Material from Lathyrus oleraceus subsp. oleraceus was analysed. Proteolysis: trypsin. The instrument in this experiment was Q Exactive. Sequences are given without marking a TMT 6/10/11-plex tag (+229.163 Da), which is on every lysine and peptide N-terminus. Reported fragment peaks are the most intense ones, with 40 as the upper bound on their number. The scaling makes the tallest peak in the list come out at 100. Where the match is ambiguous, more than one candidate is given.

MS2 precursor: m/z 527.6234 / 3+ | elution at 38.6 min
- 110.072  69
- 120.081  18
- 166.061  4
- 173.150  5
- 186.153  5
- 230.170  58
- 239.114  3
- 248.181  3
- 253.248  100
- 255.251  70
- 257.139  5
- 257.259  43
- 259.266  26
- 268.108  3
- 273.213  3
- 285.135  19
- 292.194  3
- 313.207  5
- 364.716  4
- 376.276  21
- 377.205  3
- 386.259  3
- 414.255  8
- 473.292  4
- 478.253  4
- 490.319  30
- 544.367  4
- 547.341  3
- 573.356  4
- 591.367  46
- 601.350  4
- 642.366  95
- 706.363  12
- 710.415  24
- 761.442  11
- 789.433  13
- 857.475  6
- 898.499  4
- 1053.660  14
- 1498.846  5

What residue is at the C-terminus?
The residue is lysine (K).

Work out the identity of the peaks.
376.276 (y1 +K); 490.319 (y2 +N); 591.367 (y3 +T); 364.716 (y4++ +H); 377.205 (b1 +M[+15.9949]); 478.253 (b2 +T); 706.363 (b4 +LD); 473.292 (y2-NH3); 573.356 (y3-H2O); 710.415 (y4-H2O); 857.475 (y5-H2O); 414.255 (b2-CH4SO); 642.366 (b4-CH4SO); 789.433 (b5-CH4SO); 110.072 (imm. H); 120.081 (imm. F); 230.170 (intact tag)

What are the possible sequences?
M[+15.9949]TLDFHTNK, probability 0.99

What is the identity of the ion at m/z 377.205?
The peak at m/z 377.205 is the ion b1, which here means the first residue (M), charge 1+.